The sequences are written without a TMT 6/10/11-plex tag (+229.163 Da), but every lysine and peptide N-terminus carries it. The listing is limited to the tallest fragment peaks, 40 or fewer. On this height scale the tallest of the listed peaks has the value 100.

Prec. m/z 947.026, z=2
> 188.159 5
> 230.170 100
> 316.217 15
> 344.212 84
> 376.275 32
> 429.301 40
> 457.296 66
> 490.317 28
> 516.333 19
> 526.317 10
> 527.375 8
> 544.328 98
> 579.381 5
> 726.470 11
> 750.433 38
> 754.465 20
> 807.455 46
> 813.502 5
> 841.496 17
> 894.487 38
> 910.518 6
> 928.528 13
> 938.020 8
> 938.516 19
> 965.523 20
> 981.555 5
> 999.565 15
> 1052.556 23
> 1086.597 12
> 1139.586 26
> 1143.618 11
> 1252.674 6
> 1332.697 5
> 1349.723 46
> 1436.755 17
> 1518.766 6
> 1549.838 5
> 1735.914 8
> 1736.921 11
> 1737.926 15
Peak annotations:
376.275	y1 +K
490.317	y2 +N
750.433	y4 +PY
807.455	y5 +G
894.487	y6 +S
965.523	y7 +A
1052.556	y8 +S
1139.586	y9 +S
1252.674	y10 +L
1349.723	y11 +P
1436.755	y12 +S
1549.838	y13 +L
344.212	b1 +N
457.296	b2 +L
544.328	b3 +S
754.465	b5 +PL
841.496	b6 +S
928.528	b7 +S
999.565	b8 +A
1086.597	b9 +S
1143.618	b10 +G
1332.697	y11-NH3
526.317	b3-H2O
910.518	b7-H2O
981.555	b8-H2O
316.217	a1
429.301	a2
516.333	a3
726.470	a5
813.502	a6
938.020	p-H2O^2+
938.516	p-NH3^2+
230.170	tag ion
Rank 1: NLSPLSSASGPYNK (99%)
PTMs: only the fixed ones
Chemical formula: C78[13C]8H139N19[15N]2O26
Calculated monoisotopic mass: 1892.0409 Da
Share of listed intensity explained: 94%
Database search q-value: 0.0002
Source protein: Carboxylic ester hydrolase (Est-Q, Q9VP25)
Residues: 512-525
Taxon: Drosophila melanogaster
Stretches of unproven order: P11-Y12

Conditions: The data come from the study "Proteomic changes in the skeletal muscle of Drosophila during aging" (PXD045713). The sample analysed here came from Drosophila melanogaster. Peptides were produced with trypsin as the protease. MS instrument: Orbitrap Fusion | fragmentation: HCD.